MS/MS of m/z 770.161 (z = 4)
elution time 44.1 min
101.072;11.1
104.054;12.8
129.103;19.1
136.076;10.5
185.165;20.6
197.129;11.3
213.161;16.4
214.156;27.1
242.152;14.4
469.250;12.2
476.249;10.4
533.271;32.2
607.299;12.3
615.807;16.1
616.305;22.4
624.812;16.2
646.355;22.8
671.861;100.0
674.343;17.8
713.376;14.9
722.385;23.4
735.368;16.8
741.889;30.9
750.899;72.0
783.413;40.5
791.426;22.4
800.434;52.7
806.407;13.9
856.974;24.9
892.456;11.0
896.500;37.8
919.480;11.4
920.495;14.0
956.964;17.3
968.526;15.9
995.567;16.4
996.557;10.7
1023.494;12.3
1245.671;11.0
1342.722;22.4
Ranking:
* QIMLMKDFGTTVLVGTPSYVLHLGETAR | probable, 90%
Modifications: none; Bond coverage: 13 of 27; Source protein: Phenylacetate-coenzyme A ligase (SAMN02745219_02829, A0A1M6KAR2); Measured neutral mass: 3076.615 Da; Order not fixed by the main ion series: Q1-I2, M3-V12, S18-Y19, E25-R28
Ion assignments: y12++ 671.86; y14++ 750.90; y15++ 800.43; y7 783.41; y8 896.50; y5 533.27; y14-H2O++ 741.89; a2 214.16; y16++ 856.97; y13++ 722.39; y6 646.36; y15-H2O++ 791.43; y12 1342.72; internal VL-CO 185.17; b12-H2O++ 674.34; internal VL 213.16; y9 995.57; b11-H2O++ 624.81; y13-H2O++ 713.38; b2 242.15; imm M 104.05; b4-NH3 469.25; a1 101.07; y11 1245.67; imm Y 136.08; y4 476.25

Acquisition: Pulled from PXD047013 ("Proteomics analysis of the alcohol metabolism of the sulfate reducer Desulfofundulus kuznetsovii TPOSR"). Sample origin: Desulfofundulus sp. TPOSR. Sample details: strain: TPOSR (DSM 110707); genome: GCF_011393055.1; material: cells; treatment: lactate (20 mM) as electron donor; time: mid-exponential phase. Digestion was done with trypsin. Recorded with HCD fragmentation (instrument: Orbitrap Exploris 480).